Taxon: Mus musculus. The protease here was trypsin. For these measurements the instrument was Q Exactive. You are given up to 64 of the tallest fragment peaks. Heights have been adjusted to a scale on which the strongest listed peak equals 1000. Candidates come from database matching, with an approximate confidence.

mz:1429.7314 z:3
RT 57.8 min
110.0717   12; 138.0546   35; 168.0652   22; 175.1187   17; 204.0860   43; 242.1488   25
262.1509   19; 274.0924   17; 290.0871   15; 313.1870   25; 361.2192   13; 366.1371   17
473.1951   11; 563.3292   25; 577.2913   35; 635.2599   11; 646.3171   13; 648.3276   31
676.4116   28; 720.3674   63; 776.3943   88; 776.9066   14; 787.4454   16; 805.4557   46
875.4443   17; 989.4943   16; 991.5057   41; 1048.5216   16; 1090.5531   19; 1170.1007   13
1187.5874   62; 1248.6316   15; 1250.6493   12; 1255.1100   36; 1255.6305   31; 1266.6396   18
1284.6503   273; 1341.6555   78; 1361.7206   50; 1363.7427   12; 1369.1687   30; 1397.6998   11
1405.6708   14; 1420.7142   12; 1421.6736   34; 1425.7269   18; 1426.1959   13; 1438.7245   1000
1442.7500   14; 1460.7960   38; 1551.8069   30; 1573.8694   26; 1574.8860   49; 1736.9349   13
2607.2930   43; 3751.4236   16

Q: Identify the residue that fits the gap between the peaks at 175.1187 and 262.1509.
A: With a residue mass of 87.0320, serine (S) matches the gap of 87.0322.

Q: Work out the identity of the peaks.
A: y14+ = 1438.7245 | y12+ = 1284.6503 | y7+ = 776.3943 | y13+ = 1341.6555 | y11+ = 1187.5874 | b12+ = 1361.7206 | b14+ isotope = 1574.8860 | b7+ = 805.4557 | b9+ = 991.5057 | b13+ = 1460.7960 | b22++ = 1255.1100 | y5+ = 577.2913 | y14-NH3+ = 1421.6736 | y6+ = 648.3276 | y15+ = 1551.8069 | b6+ = 676.4116 | b14+ = 1573.8694 | b3+ = 313.1870 | b2+ = 242.1488 | b5+ = 563.3292 | y10+ = 1090.5531 | y2+ = 262.1509 | y12-H2O+ = 1266.6396 | y1+ = 175.1187 | y8+ = 875.4443 | b14++ = 787.4454 | y9+ = 989.4943 | y26-NH3++ = 1405.6708 | y3+ = 361.2192 | b15+ = 1736.9349 | y14-H2O+ = 1420.7142 | immonium H = 110.0717

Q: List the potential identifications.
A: LQAIHLEGEKEIVIYQDDLEGDVQIPGPPTNVQASEVSR
Confidence: very high, 99%

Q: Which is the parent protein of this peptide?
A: Myomesin 2 (Myom2, Q14BI5), residues 486 to 524.